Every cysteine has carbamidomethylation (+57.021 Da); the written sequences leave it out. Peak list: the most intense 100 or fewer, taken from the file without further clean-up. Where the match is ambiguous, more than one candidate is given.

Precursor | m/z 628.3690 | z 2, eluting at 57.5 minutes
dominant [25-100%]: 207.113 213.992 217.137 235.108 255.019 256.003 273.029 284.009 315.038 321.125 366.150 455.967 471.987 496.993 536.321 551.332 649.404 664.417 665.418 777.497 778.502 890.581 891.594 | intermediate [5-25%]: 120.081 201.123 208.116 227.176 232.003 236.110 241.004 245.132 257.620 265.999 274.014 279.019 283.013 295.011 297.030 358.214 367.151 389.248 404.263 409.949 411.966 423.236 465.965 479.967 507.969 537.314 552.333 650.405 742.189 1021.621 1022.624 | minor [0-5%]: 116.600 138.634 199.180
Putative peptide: SFMILIFTRK
Posterior probability: 90%
Modifications: none
Precursor mass error: +6.0 ppm
Share of listed intensity explained: 44%
Measured neutral mass: 1254.723 Da
Order not shown by the fragments: S1-F2, T8-K10
Identified fragments: y_6 at 777.497, a_2 at 207.113, b_2 at 235.108, y_5 at 664.417, y_6 iso1 at 778.502, b_3 at 366.150, y_5 iso1 at 665.418, y_4 at 551.332, y_7 at 890.581, y_8 at 1021.621, y_8 iso1 at 1022.624, y_4 iso1 at 552.333, F immonium at 120.081, b_3 iso1 at 367.151, int. MIL at 358.214, a_2 iso1 at 208.116, y_3 at 404.263, y_6²⁺ at 389.248, b_2 iso1 at 236.110

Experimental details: Source species: Homo sapiens. Proteins were proteolysed with trypsin. Precursor fragmentation: HCD.